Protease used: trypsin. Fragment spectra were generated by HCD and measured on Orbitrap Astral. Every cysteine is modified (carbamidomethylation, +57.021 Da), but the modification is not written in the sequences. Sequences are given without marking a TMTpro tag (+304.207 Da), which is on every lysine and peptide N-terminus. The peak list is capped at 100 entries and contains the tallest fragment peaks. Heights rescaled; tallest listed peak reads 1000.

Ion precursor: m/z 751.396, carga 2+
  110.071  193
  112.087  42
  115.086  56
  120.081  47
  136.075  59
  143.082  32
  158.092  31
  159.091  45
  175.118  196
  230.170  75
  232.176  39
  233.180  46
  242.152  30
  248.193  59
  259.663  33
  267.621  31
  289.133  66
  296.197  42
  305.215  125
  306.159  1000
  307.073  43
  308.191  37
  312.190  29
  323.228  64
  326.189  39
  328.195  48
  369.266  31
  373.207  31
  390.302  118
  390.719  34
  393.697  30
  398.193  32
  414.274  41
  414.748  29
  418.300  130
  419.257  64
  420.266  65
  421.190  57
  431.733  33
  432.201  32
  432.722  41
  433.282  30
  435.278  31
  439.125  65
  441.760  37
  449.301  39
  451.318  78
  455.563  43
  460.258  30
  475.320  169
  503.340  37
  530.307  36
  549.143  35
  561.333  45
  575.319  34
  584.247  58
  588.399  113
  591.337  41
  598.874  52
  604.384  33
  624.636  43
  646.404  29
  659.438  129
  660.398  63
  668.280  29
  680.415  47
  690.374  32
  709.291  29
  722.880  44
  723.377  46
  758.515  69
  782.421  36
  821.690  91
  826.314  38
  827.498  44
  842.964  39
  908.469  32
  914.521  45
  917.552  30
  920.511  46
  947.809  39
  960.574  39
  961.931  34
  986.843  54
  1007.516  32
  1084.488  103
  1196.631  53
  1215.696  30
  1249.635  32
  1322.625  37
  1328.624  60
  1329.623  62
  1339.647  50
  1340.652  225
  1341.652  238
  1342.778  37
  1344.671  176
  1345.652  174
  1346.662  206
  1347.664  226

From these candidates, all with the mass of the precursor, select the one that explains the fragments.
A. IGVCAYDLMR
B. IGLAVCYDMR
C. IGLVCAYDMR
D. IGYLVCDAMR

Answer: B, IGLAVCYDMR. Matched b and y ion counts: 6 for A, 11 for B, 9 for C and 6 for D.

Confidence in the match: 0.99
Peak identities: [(112.087, "imm R-NH3"), (136.075, "imm Y"), (158.092, "y1-NH3"), (175.118, "y1"), (289.133, "y2-NH3"), (305.215, "whole tag"), (306.159, "y2"), (390.302, "a1"), (418.300, "b1"), (421.190, "y3"), (439.125, "internal CYD"), (475.320, "b2"), (584.247, "y4"), (588.399, "b3"), (659.438, "b4"), (758.515, "b5"), (826.314, "y6-NH3"), (1084.488, "y9"), (1196.631, "b8")]